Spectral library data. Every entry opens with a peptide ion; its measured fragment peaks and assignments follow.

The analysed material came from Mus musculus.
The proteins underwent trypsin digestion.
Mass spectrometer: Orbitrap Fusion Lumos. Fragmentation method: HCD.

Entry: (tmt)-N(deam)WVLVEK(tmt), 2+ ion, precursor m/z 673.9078
120.081 (1)
136.076 (1)
159.092 (1) Imm-W
173.150 (2)
176.160 (2)
178.199 (2)
178.205 (4)
186.153 (2)
188.160 (3)
213.160 (1) VL internal
230.170 (38) whole tag
247.197 (1)
248.181 (16)
256.108 (1)
258.160 (3) WV-CO internal
273.213 (19)
286.155 (5) WV internal
302.113 (2)
313.244 (1)
344.195 (1)
345.184 (2)
345.197 (100) b1
376.276 (23) y1
399.239 (3) WVL internal
401.183 (1)
487.308 (2) y2-H2O
489.360 (1)
503.282 (2) a2
505.319 (21) y2
531.277 (18) b2
602.351 (6) a3
604.388 (21) y3
630.345 (14) b3
650.907 (1)
715.435 (4) a4
717.471 (24) y4
743.429 (17) b4
756.519 (1)
814.502 (2) a5
816.540 (14) y5
842.498 (10) b5
844.491 (1)
847.503 (1)
848.500 (2)
943.546 (1) a6
971.540 (7) b6
984.607 (2) y6-H2O
989.551 (3)
1002.619 (61) y6
1071.640 (2)
1099.635 (1)
1117.646 (9)
1171.659 (2)
1174.673 (2)
1188.683 (13)
1191.692 (10)
1192.690 (13)
ID confidence: secure

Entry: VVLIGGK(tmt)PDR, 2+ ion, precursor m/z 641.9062
120.518 (3)
171.149 (69) a2
175.119 (40) y1
178.203 (11)
185.165 (5) VL-CO internal
199.144 (81) b2
199.181 (9)
213.160 (4) VL internal
230.170 (21) whole tag
267.207 (5)
312.228 (26) b3
370.172 (10) y3-NH3
376.276 (5)
387.199 (13) y3
401.243 (4) y5++
429.754 (8) y6++
444.314 (3)
472.309 (14) GGK(tmt) internal
475.345 (3)
486.296 (22) y7++
534.325 (3) y8-NH3++
542.838 (63) y8++
557.398 (3)
585.393 (9) IGGK(tmt) internal
592.372 (36) y9++
627.367 (4) GK(tmt)PD internal
670.482 (3)
684.388 (17)
698.477 (11)
701.415 (4)
702.399 (6)
784.452 (5) y5-NH3
797.472 (13)
797.546 (3)
801.478 (10) y5
815.482 (3)
816.474 (4)
840.487 (4) y6-H2O
841.473 (38) y6-NH3
858.500 (100) y6
868.618 (5) a7
896.613 (13) b7
910.556 (19)
926.542 (3)
928.562 (4)
929.555 (5)
930.548 (5)
953.572 (4) y7-H2O
954.558 (23) y7-NH3
971.583 (84) y7
1009.623 (4)
1024.634 (7)
1029.617 (3)
1053.641 (9)
1067.642 (12) y8-NH3
1084.667 (94) y8
1107.654 (8)
1108.690 (15) b9
1110.663 (11)
1124.678 (26)
1125.677 (36)
1127.688 (31)
1128.685 (57)
1183.735 (12) y9
ID confidence: secure

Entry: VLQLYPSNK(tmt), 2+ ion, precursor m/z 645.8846
136.076 (6) Imm-Y
178.202 (4)
185.165 (11) a2
196.144 (2)
197.129 (3)
213.160 (9) b2
214.155 (7) LQ-CO internal
224.139 (2)
225.123 (2)
230.170 (12) whole tag
235.144 (2)
242.150 (16) LQ internal
249.160 (2) LY-CO internal
263.139 (2)
270.145 (1)
277.155 (5) LY internal
303.207 (2)
323.208 (1) b3-H2O
330.270 (1)
331.202 (2)
337.706 (5) y4++
341.219 (26) b3
355.234 (4) LQL internal
376.223 (4)
376.276 (9) y1
383.229 (1)
388.187 (2)
405.213 (5) QLY internal
409.282 (1)
426.307 (1) a4
454.303 (3) b4
459.261 (3)
490.319 (9) y2
504.282 (1)
559.340 (1) y3-H2O
577.351 (13) y3
587.335 (2)
600.079 (5)
600.330 (6)
629.384 (1)
656.393 (4) y4-H2O
657.377 (2) y4-NH3
673.400 (2)
674.403 (100) y4
819.458 (1) y5-H2O
820.440 (1) y5-NH3
837.466 (22) y5
950.550 (6) y6
ID confidence: secure

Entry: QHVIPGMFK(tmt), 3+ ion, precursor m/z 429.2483
120.081 (77) Imm-F
155.081 (7) PG internal
166.061 (2)
172.108 (2)
173.128 (4)
175.119 (4)
176.160 (2)
178.198 (3)
178.204 (11)
188.160 (2)
209.140 (2) HV-CO internal
220.119 (9)
221.103 (12)
230.170 (28) whole tag
237.135 (4) HV internal
248.114 (25) b2-H2O
248.181 (2)
249.098 (64) b2-NH3
251.121 (3)
262.176 (2) y2++
265.130 (3)
266.125 (29) b2
274.188 (3)
287.192 (3)
304.140 (2)
320.172 (6)
330.156 (2)
331.254 (4)
332.208 (3)
343.254 (3)
347.183 (19) b3-H2O
348.167 (32) b3-NH3
350.219 (2) HVI internal
359.249 (3) y1-NH3
360.245 (3)
365.193 (43) b3
376.276 (100) y1
377.193 (2)
378.214 (5)
388.239 (6)
403.209 (2)
420.199 (2)
432.272 (3)
433.256 (7)
456.338 (2)
460.267 (12) b4-H2O
461.250 (6) b4-NH3
478.278 (7) b4
489.360 (2)
507.313 (2)
519.268 (2)
523.344 (61) y2
530.322 (2)
535.307 (3)
551.240 (2)
585.381 (3)
614.340 (3) b6-H2O
632.351 (2) b6
633.355 (3)
654.384 (4) y3
658.381 (3)
704.443 (3)
711.406 (6) y4
712.409 (8)
ID confidence: secure

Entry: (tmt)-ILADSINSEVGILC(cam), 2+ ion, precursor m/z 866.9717
120.081 (4)
133.043 (6) Imm-C(cam)
143.118 (6) GI-CO internal
155.082 (5)
162.022 (6)
171.113 (5) GI internal
178.197 (4)
178.204 (27)
179.049 (64) y1
184.072 (7) NS-H2O internal
199.072 (4) SE-H2O internal
201.124 (4) SI internal
202.082 (7) NS internal
217.082 (5) SE internal
226.119 (8)
226.130 (5)
228.134 (4) IN internal
230.170 (19) whole tag
258.109 (4)
270.182 (4) VGI internal
286.140 (8) EVG internal
292.133 (42) y2
313.115 (6)
315.260 (8) a1
343.255 (19) b1
356.216 (5)
366.178 (3)
376.276 (10)
398.761 (8)
412.758 (9)
421.764 (7)
456.339 (21) b2
473.329 (22)
478.785 (4)
513.296 (30)
518.312 (6)
522.301 (20)
527.376 (20) b3
568.812 (4)
577.817 (6)
578.309 (4)
642.403 (70) b4
701.441 (6) a5
711.424 (28) b5-H2O
729.435 (100) b5
796.514 (3)
814.524 (17) a6
824.509 (22) b6-H2O
842.519 (75) b6
928.568 (6) a7
956.562 (46) b7
1015.599 (7) a8
1025.584 (17) b8-H2O
1043.594 (23) b8
1144.642 (15) a9
1154.625 (17) b9-H2O
1155.611 (9) b9-NH3
1172.636 (57) b9
1233.787 (5)
1243.706 (4) a10
1271.705 (13) b10
1310.716 (4) b11-H2O
1311.699 (5) b11-NH3
1328.726 (43) b11
ID confidence: secure